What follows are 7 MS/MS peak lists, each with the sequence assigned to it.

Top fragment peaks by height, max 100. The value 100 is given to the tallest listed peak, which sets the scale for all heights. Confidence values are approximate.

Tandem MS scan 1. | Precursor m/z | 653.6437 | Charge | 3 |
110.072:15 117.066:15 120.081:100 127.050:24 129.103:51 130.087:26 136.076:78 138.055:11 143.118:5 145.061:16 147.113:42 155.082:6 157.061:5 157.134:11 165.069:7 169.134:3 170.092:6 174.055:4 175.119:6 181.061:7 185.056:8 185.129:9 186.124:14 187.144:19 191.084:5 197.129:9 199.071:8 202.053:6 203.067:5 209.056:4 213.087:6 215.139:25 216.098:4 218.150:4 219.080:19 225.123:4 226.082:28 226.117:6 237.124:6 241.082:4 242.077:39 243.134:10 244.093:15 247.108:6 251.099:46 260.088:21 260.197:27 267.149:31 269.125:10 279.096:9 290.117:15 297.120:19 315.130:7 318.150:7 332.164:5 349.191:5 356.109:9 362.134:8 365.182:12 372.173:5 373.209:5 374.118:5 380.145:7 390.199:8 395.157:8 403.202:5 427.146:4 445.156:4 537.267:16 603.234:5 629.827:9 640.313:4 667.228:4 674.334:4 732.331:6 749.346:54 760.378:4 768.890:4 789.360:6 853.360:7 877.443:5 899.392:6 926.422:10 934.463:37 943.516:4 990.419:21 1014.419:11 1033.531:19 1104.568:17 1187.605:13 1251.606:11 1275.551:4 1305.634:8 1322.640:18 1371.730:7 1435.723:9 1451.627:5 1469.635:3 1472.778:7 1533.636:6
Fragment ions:
147.113 y1 +K
390.199 y3 +NE
537.267 y4 +F
749.346 y6 +PD
877.443 y7 +K
934.463 y8 +G
1033.531 y9 +V
1104.568 y10 +A
1251.606 y11 +M(ox)
1322.640 y12 +A
1435.723 y13 +L
768.890 y14^2+ +T
145.061 b2 +GS
260.088 b3 +D
129.103 y1-H2O
130.087 y1-NH3
1187.605 y11-CH4SO
1371.730 y13-CH4SO
1472.778 y14-CH4SO
760.378 y14-NH3^2+
127.050 b2-H2O
242.077 b3-H2O
117.066 a2
157.134 int LA-CO
185.056 int SD-H2O
185.129 int LA
186.124 int GK
187.144 int TL-CO
191.084 int AM(ox)-CO
197.129 int TL-H2O
203.067 int SD
213.087 int PD
215.139 int TL
216.098 int NE-CO
219.080 int AM(ox)
226.082 int NE-H2O
244.093 int NE
279.096 int DY
290.117 int AM(ox)A
318.150 int M(ox)AV
332.164 int LAM(ox)
362.134 int DYT-H2O
380.145 int DYT
403.202 int LAM(ox)A
120.081 immonium F
136.076 immonium Y
Sequence: GSDYTLAM(ox)AVGKPDFNEK
Reliability: 99%
Precursor error: +0.1 ppm
Explained intensity: 66%
Bonds covered: 14 of 17
Precursor neutral mass: 1957.909 Da

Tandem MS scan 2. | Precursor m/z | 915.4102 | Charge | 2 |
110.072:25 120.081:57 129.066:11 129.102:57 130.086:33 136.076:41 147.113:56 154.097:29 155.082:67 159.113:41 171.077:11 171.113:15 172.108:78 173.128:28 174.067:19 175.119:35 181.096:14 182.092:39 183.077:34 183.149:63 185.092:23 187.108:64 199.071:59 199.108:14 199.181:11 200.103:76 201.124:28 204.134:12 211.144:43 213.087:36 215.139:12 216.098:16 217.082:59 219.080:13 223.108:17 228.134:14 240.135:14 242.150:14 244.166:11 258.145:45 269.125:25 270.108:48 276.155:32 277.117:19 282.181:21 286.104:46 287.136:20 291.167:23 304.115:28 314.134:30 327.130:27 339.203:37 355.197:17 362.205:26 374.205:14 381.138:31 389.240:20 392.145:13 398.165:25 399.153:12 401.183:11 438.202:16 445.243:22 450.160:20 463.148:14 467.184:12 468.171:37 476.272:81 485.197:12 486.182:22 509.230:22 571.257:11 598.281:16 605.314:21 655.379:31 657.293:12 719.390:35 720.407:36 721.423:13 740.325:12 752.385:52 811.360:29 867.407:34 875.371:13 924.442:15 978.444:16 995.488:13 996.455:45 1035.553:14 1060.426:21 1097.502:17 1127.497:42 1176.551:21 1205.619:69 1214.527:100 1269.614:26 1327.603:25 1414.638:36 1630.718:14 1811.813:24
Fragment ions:
147.113 y1 +K
276.155 y2 +E
389.240 y3 +L
476.272 y4 +S
605.314 y5 +E
752.385 y6 +F
867.407 y7 +D
996.455 y8 +E
1127.497 y9 +M
1214.527 y10 +S
1327.603 y11 +L
1414.638 y12 +S
1630.718 y14 +SE
200.103 b2 +QA
287.136 b3 +S
129.102 y1-H2O
130.086 y1-NH3
258.145 y2-H2O
978.444 y8-H2O
182.092 b2-H2O
183.077 b2-NH3
269.125 b3-H2O
270.108 b3-NH3
398.165 b4-H2O
399.153 b4-NH3
485.197 b5-H2O
486.182 b5-NH3
598.281 b6-H2O
1060.426 b10-H2O
172.108 a2
286.104 int SES-H2O
304.115 int SES
392.145 int EDF
463.148 int SMED
120.081 immonium F
Sequence: QASESLSMEDFESLEK
Reliability: 99%
Precursor error: +1.2 ppm
Explained intensity: 44%
Bonds covered: 14 of 15
Precursor neutral mass: 1828.806 Da

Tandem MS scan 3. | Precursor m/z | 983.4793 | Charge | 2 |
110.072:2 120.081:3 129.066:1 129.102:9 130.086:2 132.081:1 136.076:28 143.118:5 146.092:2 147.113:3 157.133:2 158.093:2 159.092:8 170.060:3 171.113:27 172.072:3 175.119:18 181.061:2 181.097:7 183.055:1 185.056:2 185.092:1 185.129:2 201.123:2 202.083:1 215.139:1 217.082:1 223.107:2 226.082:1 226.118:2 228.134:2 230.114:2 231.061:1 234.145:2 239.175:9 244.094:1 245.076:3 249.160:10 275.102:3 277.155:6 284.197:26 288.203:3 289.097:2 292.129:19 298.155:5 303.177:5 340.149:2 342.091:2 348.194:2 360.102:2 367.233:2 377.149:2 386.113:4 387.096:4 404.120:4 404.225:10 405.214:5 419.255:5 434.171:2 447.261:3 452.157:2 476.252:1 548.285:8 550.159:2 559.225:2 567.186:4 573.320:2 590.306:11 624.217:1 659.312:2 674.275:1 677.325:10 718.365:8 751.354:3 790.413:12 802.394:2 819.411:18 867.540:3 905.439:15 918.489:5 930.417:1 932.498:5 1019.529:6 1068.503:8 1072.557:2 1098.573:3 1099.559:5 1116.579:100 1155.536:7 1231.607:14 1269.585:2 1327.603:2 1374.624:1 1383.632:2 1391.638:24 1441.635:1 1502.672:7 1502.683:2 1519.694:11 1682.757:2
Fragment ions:
175.119 y1 +R
303.177 y2 +Q
404.225 y3 +T
590.306 y4 +W
718.365 y5 +Q
819.411 y6 +T
932.498 y7 +L
1019.529 y8 +S
1116.579 y9 +P
1231.607 y10 +D
1391.638 y11 +C(cam)
1519.694 y12 +Q
1682.757 y13 +Y
171.113 b2 +VA
284.197 b3 +L
447.261 b4 +Y
158.093 y1-NH3
1098.573 y9-H2O
1099.559 y9-NH3
1502.672 y12-NH3
751.354 y12-H2O^2+
143.118 a2
157.133 int AL-CO
185.092 int PS
185.129 int AL
201.123 int SL
215.139 int LT
230.114 int TQ
249.160 int LY-CO
277.155 int LY
289.097 int QC(cam)
292.129 int YQ
348.194 int ALY
405.214 int LYQ
452.157 int YQC(cam)
476.252 int ALYQ
567.186 int YQC(cam)D
136.076 immonium Y
159.092 immonium W
Sequence: VALYQC(cam)DPSLTQWTQR
Reliability: 99%
Precursor error: +1.3 ppm
Explained intensity: 67%
Bonds covered: 14 of 15
Precursor neutral mass: 1964.944 Da

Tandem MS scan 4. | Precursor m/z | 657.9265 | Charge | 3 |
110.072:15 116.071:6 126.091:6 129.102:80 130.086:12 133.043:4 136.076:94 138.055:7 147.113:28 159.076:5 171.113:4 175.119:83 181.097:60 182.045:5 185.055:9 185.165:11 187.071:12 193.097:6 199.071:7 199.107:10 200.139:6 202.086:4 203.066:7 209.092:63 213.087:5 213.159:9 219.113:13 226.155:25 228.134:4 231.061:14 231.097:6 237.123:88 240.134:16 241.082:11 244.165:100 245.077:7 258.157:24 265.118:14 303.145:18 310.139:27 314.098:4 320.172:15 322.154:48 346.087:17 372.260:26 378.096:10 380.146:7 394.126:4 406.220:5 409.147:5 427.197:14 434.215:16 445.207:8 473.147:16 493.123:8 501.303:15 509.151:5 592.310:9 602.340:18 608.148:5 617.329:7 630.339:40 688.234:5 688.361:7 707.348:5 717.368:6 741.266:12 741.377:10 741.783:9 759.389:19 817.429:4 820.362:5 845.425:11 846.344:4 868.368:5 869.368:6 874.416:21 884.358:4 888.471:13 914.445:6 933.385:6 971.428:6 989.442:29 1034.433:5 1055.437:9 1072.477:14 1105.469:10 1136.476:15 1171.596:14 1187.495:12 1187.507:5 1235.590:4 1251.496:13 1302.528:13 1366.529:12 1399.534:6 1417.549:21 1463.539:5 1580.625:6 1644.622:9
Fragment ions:
147.113 y1 +K
244.165 y2 +P
372.260 y3 +K
501.303 y4 +E
630.339 y5 +E
759.389 y6 +E
874.416 y7 +D
989.442 y8 +D
1136.476 y9 +M(ox)
1251.496 y10 +D
1366.529 y11 +D
1644.622 y13 +YD
129.102 y1-H2O
130.086 y1-NH3
226.155 y2-H2O
741.377 y6-H2O
971.428 y8-H2O
1072.477 y9-CH4SO
1187.507 y10-CH4SO
1302.528 y11-CH4SO
1463.539 y12-H2O
1580.625 y13-CH4SO
209.092 b2-H2O
310.139 b3-H2O
199.107 a2
346.087 int DDD
378.096 int DDM(ox)
380.146 int TYD
394.126 int YDD
493.123 int DDDM(ox)
509.151 int YDDD
136.076 immonium Y
Sequence: EPTYDDDM(ox)DDEEEKPK
Reliability: 99%
Precursor error: +0.1 ppm
Explained intensity: 47%
Bonds covered: 12 of 15
Precursor neutral mass: 1970.758 Da

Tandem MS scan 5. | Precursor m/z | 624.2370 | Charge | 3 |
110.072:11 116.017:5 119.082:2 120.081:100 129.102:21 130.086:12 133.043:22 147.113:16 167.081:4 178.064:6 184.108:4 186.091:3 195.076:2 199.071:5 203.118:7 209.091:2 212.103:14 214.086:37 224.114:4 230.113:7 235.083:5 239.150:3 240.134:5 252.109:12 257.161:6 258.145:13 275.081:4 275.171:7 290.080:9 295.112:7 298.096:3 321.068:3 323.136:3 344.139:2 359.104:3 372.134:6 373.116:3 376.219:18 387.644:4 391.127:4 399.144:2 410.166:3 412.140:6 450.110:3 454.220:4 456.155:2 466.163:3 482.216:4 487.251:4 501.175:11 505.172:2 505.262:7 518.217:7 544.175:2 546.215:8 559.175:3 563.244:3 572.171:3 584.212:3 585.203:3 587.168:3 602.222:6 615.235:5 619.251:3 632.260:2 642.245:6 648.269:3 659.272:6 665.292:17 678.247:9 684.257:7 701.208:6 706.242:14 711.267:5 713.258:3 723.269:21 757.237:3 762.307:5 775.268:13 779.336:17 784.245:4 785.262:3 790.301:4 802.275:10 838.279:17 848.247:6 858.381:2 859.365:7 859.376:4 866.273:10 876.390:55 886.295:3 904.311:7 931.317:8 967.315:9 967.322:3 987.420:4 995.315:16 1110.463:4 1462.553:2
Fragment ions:
147.113 y1 +K
275.171 y2 +Q
376.219 y3 +T
505.262 y4 +E
665.292 y5 +C(cam)
779.336 y6 +N
876.390 y7 +P
1462.553 y11
295.112 b2 +FM(ox)
546.215 b4 +NH
706.242 b5 +C(cam)
866.273 b6 +C(cam)
995.315 b7 +E
129.102 y1-H2O
130.086 y1-NH3
257.161 y2-H2O
258.145 y2-NH3
487.251 y4-H2O
648.269 y5-NH3
762.307 y6-NH3
858.381 y7-H2O
859.365 y7-NH3
987.420 y8-H2O
723.269 y11-NH3^2+
482.216 b4-CH4SO
642.245 b5-CH4SO
802.275 b6-CH4SO
931.317 b7-CH4SO
518.217 a4
678.247 a5
838.279 a6
967.322 a7
184.108 int PN-CO
212.103 int PN
224.114 int NH-CO
230.113 int TQ
252.109 int NH
275.081 int NC(cam)
290.080 int C(cam)E
298.096 int HC(cam)
321.068 int C(cam)C(cam)
372.134 int PNC(cam)
373.116 int C(cam)ET-H2O
391.127 int C(cam)ET
399.144 int M(ox)NH
412.140 int NHC(cam)
450.110 int C(cam)C(cam)E
501.175 int C(cam)EPN
505.172 int NC(cam)ET
559.175 int M(ox)NHC(cam)
572.171 int NHC(cam)C(cam)
587.168 int HC(cam)C(cam)E
602.222 int PNC(cam)ET
110.072 immonium H
120.081 immonium F
133.043 immonium C(cam)
Sequence: FM(ox)NHC(cam)C(cam)EPNC(cam)ETQK
Reliability: 99%
Precursor error: -0.6 ppm
Explained intensity: 74%
Bonds covered: 12 of 13
Precursor neutral mass: 1869.689 Da

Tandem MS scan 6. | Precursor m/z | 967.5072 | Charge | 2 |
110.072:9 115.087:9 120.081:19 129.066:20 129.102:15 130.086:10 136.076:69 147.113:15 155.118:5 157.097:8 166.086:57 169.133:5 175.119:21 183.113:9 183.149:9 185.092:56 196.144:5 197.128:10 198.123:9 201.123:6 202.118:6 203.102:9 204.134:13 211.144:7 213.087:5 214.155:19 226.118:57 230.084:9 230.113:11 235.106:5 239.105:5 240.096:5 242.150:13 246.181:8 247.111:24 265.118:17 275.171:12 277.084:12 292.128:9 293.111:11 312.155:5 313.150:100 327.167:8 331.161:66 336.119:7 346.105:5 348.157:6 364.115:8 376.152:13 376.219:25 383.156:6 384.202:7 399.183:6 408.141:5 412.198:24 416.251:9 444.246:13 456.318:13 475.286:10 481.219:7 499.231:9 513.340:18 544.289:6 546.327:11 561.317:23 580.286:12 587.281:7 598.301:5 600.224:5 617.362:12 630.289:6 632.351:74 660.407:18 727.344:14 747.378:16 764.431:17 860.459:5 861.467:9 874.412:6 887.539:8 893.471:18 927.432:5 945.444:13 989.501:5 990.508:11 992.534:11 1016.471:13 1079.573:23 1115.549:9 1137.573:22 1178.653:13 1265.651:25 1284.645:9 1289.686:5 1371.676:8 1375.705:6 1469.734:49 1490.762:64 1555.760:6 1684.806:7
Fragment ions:
147.113 y1 +K
204.134 y2 +G
275.171 y3 +A
376.219 y4 +T
475.286 y5 +V
546.327 y6 +A
617.362 y7 +A
764.431 y8 +F
893.471 y9 +E
992.534 y10 +V
1079.573 y11 +S
1265.651 y12 +W
1490.762 y14 +PQ
203.102 b2 +TT
331.161 b3 +Q
444.246 b4 +I
129.102 y1-H2O
130.086 y1-NH3
1375.705 y13-H2O
185.092 b2-H2O
313.150 b3-H2O
416.251 a4
230.113 int TAG
242.150 int AAV
348.157 int EFA
412.198 int PQW
499.231 int PQWS
598.301 int PQWSV
727.344 int PQWSVE
120.081 immonium F
Sequence: TTQIPQWSVEFAAVTAGK
Reliability: 99%
Precursor error: +2.7 ppm
Explained intensity: 41%
Bonds covered: 15 of 17
Precursor neutral mass: 1933.000 Da

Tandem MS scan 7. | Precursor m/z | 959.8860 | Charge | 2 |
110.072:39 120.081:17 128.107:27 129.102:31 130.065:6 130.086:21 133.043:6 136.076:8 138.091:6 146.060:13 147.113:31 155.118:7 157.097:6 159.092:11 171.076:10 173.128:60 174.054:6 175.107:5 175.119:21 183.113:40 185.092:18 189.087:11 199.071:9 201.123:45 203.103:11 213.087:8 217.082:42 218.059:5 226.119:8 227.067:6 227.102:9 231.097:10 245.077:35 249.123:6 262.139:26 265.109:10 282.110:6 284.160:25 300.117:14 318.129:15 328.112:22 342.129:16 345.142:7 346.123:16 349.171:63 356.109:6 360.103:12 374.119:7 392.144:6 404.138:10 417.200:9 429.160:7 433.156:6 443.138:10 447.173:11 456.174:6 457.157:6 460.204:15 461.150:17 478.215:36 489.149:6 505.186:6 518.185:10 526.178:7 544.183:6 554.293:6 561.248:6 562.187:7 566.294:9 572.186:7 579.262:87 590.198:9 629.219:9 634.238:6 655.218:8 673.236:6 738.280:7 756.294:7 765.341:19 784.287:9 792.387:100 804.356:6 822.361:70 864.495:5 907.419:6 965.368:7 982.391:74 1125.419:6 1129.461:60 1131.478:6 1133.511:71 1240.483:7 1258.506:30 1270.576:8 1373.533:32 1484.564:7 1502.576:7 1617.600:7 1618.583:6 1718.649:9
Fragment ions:
147.113 y1 +K
262.139 y2 +D
349.171 y3 +S
478.215 y4 +E
579.262 y5 +T
765.341 y6 +W
822.361 y7 +G
982.391 y8 +C(cam)
1129.461 y9 +F
1258.506 y10 +E
1373.533 y11 +D
1502.576 y12 +E
1617.600 y13 +D
1718.649 y14 +T
201.123 b2 +VT
417.200 b4 +TD
129.102 y1-H2O
130.086 y1-NH3
460.204 y4-H2O
561.248 y5-H2O
804.356 y7-H2O
965.368 y8-NH3
1240.483 y10-H2O
1484.564 y12-H2O
183.113 b2-H2O
284.160 b3-H2O
173.128 a2
175.107 int TT-CO
185.092 int TT-H2O
189.087 int TD-CO
199.071 int TD-H2O
203.103 int TT
213.087 int TE-H2O
217.082 int TD
218.059 int C(cam)G
227.067 int DE-H2O
231.097 int TE
245.077 int DE
300.117 int TTD-H2O
318.129 int TTD
328.112 int TDE-H2O
346.123 int TDE
356.109 int EDE-H2O
360.103 int DED
374.119 int EDE
392.144 int DEF
404.138 int C(cam)GW
433.156 int TESD
447.173 int TTDE
461.150 int TDED
489.149 int DEDE
505.186 int C(cam)GWT
120.081 immonium F
133.043 immonium C(cam)
159.092 immonium W
Sequence: VTTDEDEFC(cam)GWTESDK
Reliability: 99%
Precursor error: -0.0 ppm
Explained intensity: 68%
Bonds covered: 14 of 15
Precursor neutral mass: 1917.757 Da

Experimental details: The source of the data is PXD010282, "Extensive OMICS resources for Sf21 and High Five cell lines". Species in the dataset: Spodoptera frugiperda and Trichoplusia ni. Cleavage enzyme: trypsin. The software merged each recognised isotope cluster into one peak at charge 1.